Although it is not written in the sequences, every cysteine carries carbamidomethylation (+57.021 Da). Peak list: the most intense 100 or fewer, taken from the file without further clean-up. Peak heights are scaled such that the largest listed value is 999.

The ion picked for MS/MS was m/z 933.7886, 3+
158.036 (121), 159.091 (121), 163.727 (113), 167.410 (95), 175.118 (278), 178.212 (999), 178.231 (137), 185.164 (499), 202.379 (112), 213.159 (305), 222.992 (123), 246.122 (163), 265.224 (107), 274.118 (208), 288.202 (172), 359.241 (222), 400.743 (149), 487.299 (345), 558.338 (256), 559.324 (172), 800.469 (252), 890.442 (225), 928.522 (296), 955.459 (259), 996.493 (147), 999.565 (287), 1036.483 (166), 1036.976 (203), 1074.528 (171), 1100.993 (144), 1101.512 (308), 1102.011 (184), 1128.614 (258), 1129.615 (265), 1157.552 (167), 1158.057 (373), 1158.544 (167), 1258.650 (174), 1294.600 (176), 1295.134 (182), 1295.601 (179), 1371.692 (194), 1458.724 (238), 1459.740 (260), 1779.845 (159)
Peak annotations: 175.118 is y1; 288.202 is y2; 359.241 is y3; 487.299 is y4; 558.338 is y5; 800.469 is y6; 400.743 is y6++; 928.522 is y7; 999.565 is y8; 1128.614 is y9; 1371.692 is y11; 1458.724 is y12; 1779.845 is y15; 890.442 is y15++; 1036.483 is y17++; 1100.993 is y18++; 1157.552 is y19++; 213.159 is b2; 185.164 is a2; 246.122 is internal SW-CO; 274.118 is internal SW; 159.091 is imm(W); 1036.976 is y17++ 13C; 1129.615 is y9 13C; 1158.057 is y19++ 13C; 1459.740 is y12 13C
Top candidate: IVSWLEYESSFSNEEAQK(gg)AQALR
Reliability: confident, 99%
Alternatives: none found
Formula: C123H187N33O42 | Precursor mass error: -2.6 ppm | Matched intensity: 61% | Protein: Peptidyl-prolyl cis-trans isomerase FKBP4 (FKBP4, Q02790) | Position in protein: 296-318 | Neutral mass: 2798.344 Da | Order not fixed by the main ion series: I1-V2, S3-W4, Y7-E8, S9-F11, N13-E14

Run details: Taxonomy: Homo sapiens. Experimental condition: strain: HEK293T; material: cells; genotype: mysterin RZ finger mutant (H4509A) overexpression; extract: K-ε-GG ubiquitin remnant peptide enrichment. Enzyme: trypsin. MS/MS on Orbitrap Fusion Lumos, fragmentation by HCD.